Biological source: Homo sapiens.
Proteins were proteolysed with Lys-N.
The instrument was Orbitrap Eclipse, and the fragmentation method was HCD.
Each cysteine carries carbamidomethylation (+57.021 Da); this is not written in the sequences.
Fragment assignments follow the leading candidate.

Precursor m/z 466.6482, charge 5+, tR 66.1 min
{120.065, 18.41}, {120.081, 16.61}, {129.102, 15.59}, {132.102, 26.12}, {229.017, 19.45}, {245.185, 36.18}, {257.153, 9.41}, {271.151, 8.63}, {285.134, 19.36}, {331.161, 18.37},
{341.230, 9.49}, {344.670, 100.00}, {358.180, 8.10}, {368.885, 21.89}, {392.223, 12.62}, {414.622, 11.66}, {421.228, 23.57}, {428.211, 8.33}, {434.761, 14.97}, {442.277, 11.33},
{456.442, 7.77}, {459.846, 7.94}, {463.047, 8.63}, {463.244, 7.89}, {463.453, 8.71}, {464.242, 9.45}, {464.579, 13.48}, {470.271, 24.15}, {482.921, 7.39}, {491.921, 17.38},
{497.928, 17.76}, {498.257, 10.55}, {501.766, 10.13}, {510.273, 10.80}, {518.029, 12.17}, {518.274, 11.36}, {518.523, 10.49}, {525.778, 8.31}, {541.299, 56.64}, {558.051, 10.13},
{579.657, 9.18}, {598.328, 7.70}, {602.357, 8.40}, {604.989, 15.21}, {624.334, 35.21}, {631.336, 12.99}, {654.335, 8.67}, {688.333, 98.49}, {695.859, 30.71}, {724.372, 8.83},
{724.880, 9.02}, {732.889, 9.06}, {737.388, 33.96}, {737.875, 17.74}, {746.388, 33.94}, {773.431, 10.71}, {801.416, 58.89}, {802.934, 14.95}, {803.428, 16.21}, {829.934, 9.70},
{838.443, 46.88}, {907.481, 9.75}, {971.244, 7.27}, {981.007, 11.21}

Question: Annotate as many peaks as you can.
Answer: 120.07 is y1 +T | 654.34 is y5 | 838.44 is y7 +LA | 341.23 is b3 +RLA | 470.27 is b4 +E | 598.33 is b5 +Q | 510.27 is b8(2+) +HRQ | 631.34 is b10(2+) +IE | 421.23 is b10(3+) | 695.86 is b11(2+) +E | 464.24 is b11(3+) | 746.39 is b12(2+) +T | 497.93 is b12(3+) | 802.93 is b13(2+) +L | 604.99 is b15(3+) +AH | 737.39 is b18(3+) +FHL | 525.78 is y9-H2O(2+) | 501.77 is b8-NH3(2+) | 737.88 is b12-NH3(2+) | 829.93 is b14-NH3(2+) | 442.28 is a4 | 463.05 is precursor-H2O(5+) | 463.24 is precursor-NH3(5+) | 120.08 is immonium F | 464.58 is b11(3+) M+1 | 803.43 is b13(2+) M+1

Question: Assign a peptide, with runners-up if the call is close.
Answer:
#1 RLAEQHRQIEETLAHFHLT (prob. 99%)

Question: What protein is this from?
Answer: Hexokinase-1 (HK1, P19367), residues 462 to 480.